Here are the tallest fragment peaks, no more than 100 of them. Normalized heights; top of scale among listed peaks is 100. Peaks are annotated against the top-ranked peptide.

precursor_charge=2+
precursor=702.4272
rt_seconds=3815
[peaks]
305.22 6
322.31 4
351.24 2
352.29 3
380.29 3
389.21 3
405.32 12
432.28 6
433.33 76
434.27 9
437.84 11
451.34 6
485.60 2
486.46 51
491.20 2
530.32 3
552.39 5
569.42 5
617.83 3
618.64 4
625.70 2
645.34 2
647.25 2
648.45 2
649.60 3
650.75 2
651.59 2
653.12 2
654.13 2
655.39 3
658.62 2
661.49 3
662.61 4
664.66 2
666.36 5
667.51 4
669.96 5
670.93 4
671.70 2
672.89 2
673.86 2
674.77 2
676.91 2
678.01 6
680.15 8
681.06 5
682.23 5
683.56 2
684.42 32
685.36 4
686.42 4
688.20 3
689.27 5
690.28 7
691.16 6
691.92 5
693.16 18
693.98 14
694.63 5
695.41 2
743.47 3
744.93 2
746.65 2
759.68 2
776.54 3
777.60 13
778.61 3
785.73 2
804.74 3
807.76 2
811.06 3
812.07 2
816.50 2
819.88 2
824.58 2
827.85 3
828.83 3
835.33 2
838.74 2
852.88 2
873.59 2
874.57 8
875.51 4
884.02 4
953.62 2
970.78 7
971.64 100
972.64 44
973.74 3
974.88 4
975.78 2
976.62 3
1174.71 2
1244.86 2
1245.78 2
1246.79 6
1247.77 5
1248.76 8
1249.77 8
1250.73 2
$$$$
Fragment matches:
m/z 451.34: y(1)+ +K(tmtpro)
m/z 552.39: y(2)+ +T
m/z 777.60: y(4)+ +PQ
m/z 874.57: y(5)+ +P
m/z 437.84: y(5)++
m/z 971.64: y(6)+ +P
m/z 486.46: y(6)++
m/z 433.33: b(1)+ +(tmtpro)-Q
m/z 530.32: b(2)+ +P
m/z 405.32: a(1)+
m/z 693.16: precursor-H2O++
m/z 434.27: b(1)+ M+1
m/z 778.61: y(4)+ M+1
m/z 875.51: y(5)+ M+1
m/z 972.64: y(6)+ M+1
Peptide: (tmtpro)-QPPPQTK(tmtpro)
Estimated probability: 0.98
Close rivals: none
Elemental formula: C51[13C]14H108N12[15N]4O17
Calculated mass: 1402.8429 Da
Error: -2.2 ppm
Intensity explained: 53%
Backbone bonds with an ion: 5 of 6
Protein match: Hydroperoxide isomerase ALOXE3 (ALOXE3, Q9BYJ1)
Observed mass: 1402.840 Da
Order not shown by the fragments: P4-Q5

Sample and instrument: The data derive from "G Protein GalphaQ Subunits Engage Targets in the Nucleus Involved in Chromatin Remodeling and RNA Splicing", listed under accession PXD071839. Sample organism: Homo sapiens. The sample: strain: HEK293A; material: cells; extract: streptavidin pulldown of biotinylated proteins; multiplexed conditions: Galphaq(Q209L)-TurboID, Galphaq(wild type)-TurboID, TurboID-CaaX control. The proteins were cleaved with trypsin. Which instrument and fragmentation? Orbitrap Fusion and CID. The fragment scans are low resolution (about ±0.5 m/z).